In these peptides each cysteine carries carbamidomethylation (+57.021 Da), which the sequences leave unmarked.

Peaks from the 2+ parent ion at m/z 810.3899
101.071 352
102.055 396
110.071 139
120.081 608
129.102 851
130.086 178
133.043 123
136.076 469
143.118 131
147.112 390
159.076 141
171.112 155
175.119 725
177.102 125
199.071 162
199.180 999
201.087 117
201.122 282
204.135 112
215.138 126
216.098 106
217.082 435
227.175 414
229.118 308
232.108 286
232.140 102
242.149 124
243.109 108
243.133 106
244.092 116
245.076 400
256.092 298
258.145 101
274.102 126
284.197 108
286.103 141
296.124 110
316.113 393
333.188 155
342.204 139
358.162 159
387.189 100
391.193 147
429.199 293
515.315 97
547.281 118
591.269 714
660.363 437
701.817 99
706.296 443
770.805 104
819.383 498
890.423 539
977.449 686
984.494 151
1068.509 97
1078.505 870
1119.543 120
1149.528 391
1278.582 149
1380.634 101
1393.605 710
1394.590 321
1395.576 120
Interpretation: ILDEATSALDAESER (99%)
Mods: none | Elemental formula: C66H110N18O29 | Explained intensity: 59% | Backbone bonds with an ion: 11 of 14 | Protein match: Mitochondrial potassium channel ATP-binding subunit (ABCB8, Q9NUT2) | Position in protein: 634-648 | Observed mass: 1618.765 Da | Residues the ladder does not order: A11-E12, S13-E14
Annotation:
102.055 → E immonium
159.076 → int(SA)
175.119 → y1
199.071 → int(ES-H2O)
199.180 → a2
201.087 → int(EA)
201.122 → int(LD-CO)
217.082 → int(ES)
227.175 → b2
229.118 → int(LD)
245.076 → int(DE)
316.113 → int(DEA)
342.204 → b3
358.162 → int(LDE)
387.189 → int(SALD)
391.193 → y3
429.199 → int(LDEA)
591.269 → y5
706.296 → y6
819.383 → y7
890.423 → y8
977.449 → y9
1078.505 → y10
1149.528 → y11
1278.582 → y12
1393.605 → y13

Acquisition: The biological source of the sample is Homo sapiens. Post-mortem brain tissue from a person with dementia was separated by ultracentrifugation into soluble and aggregated (amyloidal plaque) protein fractions to profile their proteomes and protein deamidation. Tryptic peptides of each preparation were fractionated by ERLIC and each fraction analysed by LC-MS/MS. Conditions of this sample: run type: fraction series; material: post-mortem brain tissue; clinical group: dementia; fraction: ERLIC fraction 14. Fragmentation: HCD.